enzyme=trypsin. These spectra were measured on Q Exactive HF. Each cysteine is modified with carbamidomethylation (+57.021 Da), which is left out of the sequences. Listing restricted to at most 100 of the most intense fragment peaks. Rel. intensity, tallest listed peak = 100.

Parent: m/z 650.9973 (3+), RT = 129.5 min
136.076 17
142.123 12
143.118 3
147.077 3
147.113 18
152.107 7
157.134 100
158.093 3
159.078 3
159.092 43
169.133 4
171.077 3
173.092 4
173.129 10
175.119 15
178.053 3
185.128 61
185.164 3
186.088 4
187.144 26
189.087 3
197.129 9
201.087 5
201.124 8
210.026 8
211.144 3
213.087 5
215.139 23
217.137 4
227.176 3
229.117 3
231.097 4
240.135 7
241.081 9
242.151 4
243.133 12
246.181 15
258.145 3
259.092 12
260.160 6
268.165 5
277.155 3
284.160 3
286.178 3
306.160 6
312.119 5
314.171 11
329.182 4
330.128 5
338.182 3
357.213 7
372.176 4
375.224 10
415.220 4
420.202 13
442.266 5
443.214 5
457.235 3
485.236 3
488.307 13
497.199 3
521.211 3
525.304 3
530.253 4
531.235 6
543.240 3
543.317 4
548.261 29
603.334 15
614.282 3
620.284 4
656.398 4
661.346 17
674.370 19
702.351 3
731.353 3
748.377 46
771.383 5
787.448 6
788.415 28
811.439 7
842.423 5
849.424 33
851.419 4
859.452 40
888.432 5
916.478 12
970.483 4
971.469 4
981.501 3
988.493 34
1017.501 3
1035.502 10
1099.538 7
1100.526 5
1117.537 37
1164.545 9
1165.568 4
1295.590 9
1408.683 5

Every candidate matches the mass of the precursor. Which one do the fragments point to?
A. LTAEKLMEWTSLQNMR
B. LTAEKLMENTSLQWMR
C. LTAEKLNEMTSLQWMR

A

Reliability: high, 99%
Interpreted peaks: y6 748.38, imm. W 159.09, y7 849.42, y4 548.26, a2 187.14, b2 215.14, y5 661.35, y1 175.12, y3 420.20, b8 916.48, y8 1035.50, y9 1164.55, y10 1295.59, b2-H2O 197.13, y4-NH3 531.24, y2 306.16, y11 1408.68, b3-H2O 268.17, internal AEKL 442.27, b5 543.32, b6 656.40, b4 415.22, y4-H2O 530.25, internal AEK 329.18, y6-NH3 731.35, b5-H2O 525.30, y1-NH3 158.09, y8-H2O 1017.50, b3 286.18